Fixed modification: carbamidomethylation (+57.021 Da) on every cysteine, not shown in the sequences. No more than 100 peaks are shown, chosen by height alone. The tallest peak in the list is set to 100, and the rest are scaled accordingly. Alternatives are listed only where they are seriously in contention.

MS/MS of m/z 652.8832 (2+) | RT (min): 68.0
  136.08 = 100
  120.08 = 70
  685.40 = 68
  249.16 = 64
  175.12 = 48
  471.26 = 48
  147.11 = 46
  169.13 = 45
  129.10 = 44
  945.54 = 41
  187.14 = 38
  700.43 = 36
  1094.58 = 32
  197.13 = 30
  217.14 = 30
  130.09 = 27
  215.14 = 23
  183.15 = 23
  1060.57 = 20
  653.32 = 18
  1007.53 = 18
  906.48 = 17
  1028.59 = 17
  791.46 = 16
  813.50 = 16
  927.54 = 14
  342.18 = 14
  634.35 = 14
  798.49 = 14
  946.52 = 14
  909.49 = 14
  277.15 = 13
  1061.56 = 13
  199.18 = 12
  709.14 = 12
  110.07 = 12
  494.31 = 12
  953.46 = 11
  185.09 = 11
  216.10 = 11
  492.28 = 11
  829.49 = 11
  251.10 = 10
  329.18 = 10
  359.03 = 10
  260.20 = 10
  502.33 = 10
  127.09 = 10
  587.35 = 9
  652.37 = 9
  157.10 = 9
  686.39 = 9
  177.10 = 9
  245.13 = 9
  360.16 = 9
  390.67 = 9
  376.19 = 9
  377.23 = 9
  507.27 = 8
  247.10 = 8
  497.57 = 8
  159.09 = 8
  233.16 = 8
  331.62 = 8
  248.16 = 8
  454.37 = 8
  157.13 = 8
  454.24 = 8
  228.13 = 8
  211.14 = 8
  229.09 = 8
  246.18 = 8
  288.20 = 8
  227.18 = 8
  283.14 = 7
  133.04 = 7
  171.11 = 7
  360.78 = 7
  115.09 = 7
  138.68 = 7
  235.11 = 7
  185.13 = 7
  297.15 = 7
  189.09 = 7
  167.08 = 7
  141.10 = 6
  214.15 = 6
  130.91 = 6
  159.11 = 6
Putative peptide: YLTNIINNIVK
Estimated confidence: 0.98
Mods: none | Precursor mass error: +1.4 ppm | Explained intensity: 25% | Bonds covered: 5 of 10 | Source protein: FXNA-like protease (LOC411731, A0A7M7IHP8) | Location: 112-122 | Species: Apis mellifera | Order taken from the database: Y1-L2, T3-I5, N7-I9
Annotated peaks:
* 129.10 = y1-H2O
* 130.09 = y1-NH3
* 136.08 = Y immonium
* 147.11 = y1
* 246.18 = y2
* 249.16 = a2
* 277.15 = b2
* 329.18 = internal LTN
* 342.18 = internal INN
* 587.35 = y5
* 700.43 = y6
* 1028.59 = y9

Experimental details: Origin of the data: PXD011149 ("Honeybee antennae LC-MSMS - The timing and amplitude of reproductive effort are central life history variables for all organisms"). Sampled organism(s): Apis mellifera. Digestion enzyme: trypsin. The instrument used was Q Exactive.